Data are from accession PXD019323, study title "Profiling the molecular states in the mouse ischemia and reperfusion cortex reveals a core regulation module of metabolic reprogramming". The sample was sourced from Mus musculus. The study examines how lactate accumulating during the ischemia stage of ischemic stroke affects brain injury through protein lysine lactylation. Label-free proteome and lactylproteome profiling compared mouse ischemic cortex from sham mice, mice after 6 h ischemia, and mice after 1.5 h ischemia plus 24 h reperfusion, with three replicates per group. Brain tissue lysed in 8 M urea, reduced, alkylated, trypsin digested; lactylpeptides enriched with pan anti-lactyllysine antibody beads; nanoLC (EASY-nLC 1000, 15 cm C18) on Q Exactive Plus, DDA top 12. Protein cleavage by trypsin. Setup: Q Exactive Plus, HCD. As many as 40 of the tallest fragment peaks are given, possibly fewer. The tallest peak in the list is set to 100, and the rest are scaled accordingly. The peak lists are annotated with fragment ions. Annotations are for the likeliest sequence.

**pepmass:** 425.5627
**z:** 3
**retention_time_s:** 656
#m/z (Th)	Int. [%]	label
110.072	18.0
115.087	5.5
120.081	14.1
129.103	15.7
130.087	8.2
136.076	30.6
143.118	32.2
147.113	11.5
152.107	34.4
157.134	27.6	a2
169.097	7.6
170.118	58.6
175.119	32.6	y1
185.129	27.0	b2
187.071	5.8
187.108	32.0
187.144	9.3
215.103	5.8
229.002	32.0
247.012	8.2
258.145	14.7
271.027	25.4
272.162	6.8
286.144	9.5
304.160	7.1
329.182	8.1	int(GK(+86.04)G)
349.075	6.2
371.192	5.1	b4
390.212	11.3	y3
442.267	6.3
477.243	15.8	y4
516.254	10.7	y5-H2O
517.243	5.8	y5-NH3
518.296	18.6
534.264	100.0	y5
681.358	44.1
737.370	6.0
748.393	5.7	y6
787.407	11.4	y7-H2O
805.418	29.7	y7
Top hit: LAADVGK(+86.04)GSSQR (prob. 90%)
Modifications: hydroxyisobutyrylation on K7
Formula: C52H91N17O20
Calculated mass: 1273.6626 Da
Precursor error: +2.9 ppm
Share of listed intensity explained: 38%
Bond coverage: 8 of 11
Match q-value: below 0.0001
Organism: Mus musculus
Neutral mass: 1273.666 Da